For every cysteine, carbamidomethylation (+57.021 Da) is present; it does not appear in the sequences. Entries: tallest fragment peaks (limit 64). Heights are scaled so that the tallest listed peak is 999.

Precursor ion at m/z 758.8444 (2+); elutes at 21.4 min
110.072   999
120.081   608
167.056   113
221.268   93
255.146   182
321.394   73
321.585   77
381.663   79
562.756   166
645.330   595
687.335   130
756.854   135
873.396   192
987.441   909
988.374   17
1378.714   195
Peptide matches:
1) SGFTHNDAQEASPR, 90%
Modifications: none
Elemental formula: C62H93N21O24
Mass error: +2.6 ppm
Backbone bonds with an ion: 4 of 13
Neutral mass: 1515.674 Da
Residues whose order the peaks leave open: S1-T4, D7-A8, Q9-R14
Labelled peaks:
  110.072 immonium H
  120.081 immonium F
  255.146 y(2)-NH3+
  562.756 y(10)++
  687.335 y(6)+
  873.396 y(8)+
  987.441 y(9)+

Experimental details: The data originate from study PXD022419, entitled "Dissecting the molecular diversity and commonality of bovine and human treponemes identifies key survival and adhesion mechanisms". Sample conditions: material: cell pellet. The proteins underwent trypsin digestion. Instrument used: Q Exactive.